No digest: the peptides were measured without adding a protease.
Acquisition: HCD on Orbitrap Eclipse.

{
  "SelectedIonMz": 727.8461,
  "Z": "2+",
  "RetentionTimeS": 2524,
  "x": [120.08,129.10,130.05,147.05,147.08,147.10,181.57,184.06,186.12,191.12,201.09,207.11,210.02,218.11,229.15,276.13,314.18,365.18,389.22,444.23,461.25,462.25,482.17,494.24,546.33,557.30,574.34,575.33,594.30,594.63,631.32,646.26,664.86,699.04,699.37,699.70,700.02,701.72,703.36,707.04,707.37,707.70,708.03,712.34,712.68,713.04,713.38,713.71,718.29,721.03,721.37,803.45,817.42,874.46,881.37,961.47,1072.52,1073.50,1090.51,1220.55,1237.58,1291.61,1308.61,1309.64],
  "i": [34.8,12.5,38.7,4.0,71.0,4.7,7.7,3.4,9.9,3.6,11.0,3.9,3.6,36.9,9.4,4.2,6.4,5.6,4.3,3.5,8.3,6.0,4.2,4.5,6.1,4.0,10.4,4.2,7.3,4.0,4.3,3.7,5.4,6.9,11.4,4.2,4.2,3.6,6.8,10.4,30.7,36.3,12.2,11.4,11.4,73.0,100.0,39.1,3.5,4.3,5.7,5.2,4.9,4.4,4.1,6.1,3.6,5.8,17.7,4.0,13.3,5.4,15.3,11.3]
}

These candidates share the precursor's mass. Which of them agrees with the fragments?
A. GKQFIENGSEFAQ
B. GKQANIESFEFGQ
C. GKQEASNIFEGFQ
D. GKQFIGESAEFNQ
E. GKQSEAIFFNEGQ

Answer: A, GKQFIENGSEFAQ.

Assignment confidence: high, 99%
Peak identities: 147.08 y1+, 218.11 y2+, 365.18 y3+, 881.37 y8+, 186.12 b2+, 314.18 b3+, 461.25 b4+, 574.34 b5+, 703.36 b6+, 817.42 b7+, 874.46 b8+, 961.47 b9+, 1090.51 b10+, 1237.58 b11+, 1308.61 b12+, 130.05 y1-NH3+, 201.09 y2-NH3+, 444.23 b4-NH3+, 557.30 b5-NH3+, 1072.52 b10-H2O+, 1073.50 b10-NH3+, 1220.55 b11-NH3+, 1291.61 b12-NH3+, 276.13 internal-QF, 389.22 internal-QFI, 120.08 immonium F